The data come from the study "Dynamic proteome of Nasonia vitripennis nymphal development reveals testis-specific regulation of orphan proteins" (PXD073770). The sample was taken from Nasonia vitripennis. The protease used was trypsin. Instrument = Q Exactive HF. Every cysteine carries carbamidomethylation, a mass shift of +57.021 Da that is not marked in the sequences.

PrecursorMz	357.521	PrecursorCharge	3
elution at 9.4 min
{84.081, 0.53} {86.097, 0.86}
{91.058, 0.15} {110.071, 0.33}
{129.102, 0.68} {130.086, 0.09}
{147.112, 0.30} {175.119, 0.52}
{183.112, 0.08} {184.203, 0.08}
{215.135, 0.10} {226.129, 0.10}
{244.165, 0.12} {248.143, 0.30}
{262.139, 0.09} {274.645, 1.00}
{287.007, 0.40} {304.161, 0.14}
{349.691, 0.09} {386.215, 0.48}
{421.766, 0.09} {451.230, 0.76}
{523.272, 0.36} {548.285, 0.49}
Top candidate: TQRHPFER
Match confidence: firm
Modifications: none; Intensity explained: 51%; Protein match: Clustered mitochondria protein homolog (A0A7M7GCA3); Residues: 361-368; Species: Nasonia vitripennis
Fragment annotation:
* 175.119 = y1+
* 304.161 = y2+
* 451.230 = y3+
* 548.285 = y4+
* 274.645 = y4++
* 386.215 = b3+
* 523.272 = b4+
* 262.139 = b4++
* 110.071 = immonium H